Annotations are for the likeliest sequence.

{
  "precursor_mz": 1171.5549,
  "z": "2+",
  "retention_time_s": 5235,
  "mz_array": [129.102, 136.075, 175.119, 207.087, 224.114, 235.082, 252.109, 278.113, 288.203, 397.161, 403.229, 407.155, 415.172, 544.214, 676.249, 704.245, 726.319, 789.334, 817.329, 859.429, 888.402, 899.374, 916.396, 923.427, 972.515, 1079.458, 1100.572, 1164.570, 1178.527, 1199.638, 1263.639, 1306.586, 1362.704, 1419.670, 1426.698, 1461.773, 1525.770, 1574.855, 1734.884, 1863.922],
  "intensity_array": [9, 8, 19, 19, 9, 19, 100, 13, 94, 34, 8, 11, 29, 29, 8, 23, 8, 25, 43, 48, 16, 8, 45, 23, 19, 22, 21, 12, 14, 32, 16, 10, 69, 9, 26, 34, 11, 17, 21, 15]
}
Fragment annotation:
175.12 → y1 +R
288.20 → y2 +L
403.23 → y3 +D
923.43 → y7
1164.57 → y9 +QL
1263.64 → y10 +V
1426.70 → y11 +Y
1525.77 → y12 +V
252.11 → b2 +HN
415.17 → b3 +Y
544.21 → b4 +E
704.25 → b5 +C[+57.0215]
817.33 → b6 +L
916.40 → b7 +V
1079.46 → b8 +Y
1178.53 → b9 +V
1306.59 → b10 +Q
1419.67 → b11 +L
859.43 → y7-CH4SO
972.52 → y8-CH4SO
1100.57 → y9-CH4SO
1199.64 → y10-CH4SO
1362.70 → y11-CH4SO
1461.77 → y12-CH4SO
1574.86 → y13-CH4SO
1734.88 → y14-CH4SO
1863.92 → y15-CH4SO
235.08 → b2-NH3
397.16 → b3-H2O
899.37 → b7-NH3
224.11 → a2
676.25 → a5
789.33 → a6
888.40 → a7
278.11 → int(NY)
407.16 → int(NYE)
136.08 → imm. Y
Top hit: HNYEC[+57.0215]LVYVQLPFM[+15.9949]EDLR 0.99
Formula: C105H156N26O31S2
Theoretical neutral mass: 2341.0871 Da
Share of listed intensity explained: 96%
Organism: Homo sapiens
Residues whose order the peaks leave open: H1-N2, P12-E15

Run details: The sample was obtained from Homo sapiens. The sample: clinical group: histologically normal; time: fetal; material: heart; extract: basic reversed-phase peptide fractionation; method: basic reversed-phase fractionation, LTQ Orbitrap Elite; fraction: 16. For digestion, trypsin was used. The data were collected using HCD fragmentation.